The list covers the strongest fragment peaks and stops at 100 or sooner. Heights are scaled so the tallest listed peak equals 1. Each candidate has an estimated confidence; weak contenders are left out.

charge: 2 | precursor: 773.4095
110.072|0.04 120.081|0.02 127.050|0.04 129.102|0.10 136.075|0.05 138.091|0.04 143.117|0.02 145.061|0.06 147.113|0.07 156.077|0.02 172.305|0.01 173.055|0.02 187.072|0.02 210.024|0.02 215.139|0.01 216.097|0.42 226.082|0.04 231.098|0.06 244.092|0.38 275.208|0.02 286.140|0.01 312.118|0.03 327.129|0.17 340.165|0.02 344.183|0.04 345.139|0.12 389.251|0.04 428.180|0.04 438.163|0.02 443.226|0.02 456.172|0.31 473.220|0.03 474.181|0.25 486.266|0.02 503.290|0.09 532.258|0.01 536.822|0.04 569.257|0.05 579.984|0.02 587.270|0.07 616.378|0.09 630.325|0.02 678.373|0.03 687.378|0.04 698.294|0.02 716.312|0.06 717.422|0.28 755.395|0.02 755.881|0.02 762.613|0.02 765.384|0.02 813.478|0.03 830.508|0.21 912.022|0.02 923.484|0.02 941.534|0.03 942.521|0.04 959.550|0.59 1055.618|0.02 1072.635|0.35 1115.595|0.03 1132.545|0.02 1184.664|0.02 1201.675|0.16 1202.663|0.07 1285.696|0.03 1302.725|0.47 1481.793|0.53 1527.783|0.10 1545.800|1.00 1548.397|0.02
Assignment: D[+57.0215]ATEIEITLNNKK, probability 75%; else [+57.0215]-DATEIEITLNNKK, probability 15%
Too few site-determining ions to place the modification firmly.
Source protein: Do/DeqQ family serine protease (SAMN05444388_102658, A0A1M5JSQ4); Protein's organism: Flavobacterium johnsoniae; Observed mass: 1544.804 Da
Fragment annotation, assuming the first:
y1-H2O: 129.102
a1: 145.061
y1: 147.113
internal IT: 215.139
a2: 216.097
b2-H2O: 226.082
internal TE: 231.098
b2: 244.092
y2: 275.208
b3-H2O: 327.129
internal TEI: 344.183
b3: 345.139
y3: 389.251
internal TLNN: 443.226
b4-H2O: 456.172
internal TEIE: 473.220
b4: 474.181
y4-NH3: 486.266
y4: 503.290
y9^2+: 536.822
b5-H2O: 569.257
b5: 587.270
y5: 616.378
y12-H2O^2+: 678.373
y12^2+: 687.378
b6-H2O: 698.294
b6: 716.312
y6: 717.422
y7-NH3: 813.478
y7: 830.508
y8-H2O: 941.534
y8-NH3: 942.521
y8: 959.550
y9-NH3: 1055.618
y9: 1072.635
y10-NH3: 1184.664
y10: 1201.675
y10 iso1: 1202.663
y11-NH3: 1285.696
y11: 1302.725
p: 1545.800

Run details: Sample from Flavobacterium johnsoniae. Experimental condition: strain: CJ1827 (streptomycin-resistant derivative of ATCC 17061); material: cell lysate; medium: Casitone Yeast Extract (CYE); extract: anti-GFP co-immunoprecipitation after DSSO cross-linking. The proteins underwent trypsin digestion. Mass spectrometer: Q Exactive Plus. Fragment peaks have been charge-reduced to 1+ wherever their charge could be determined.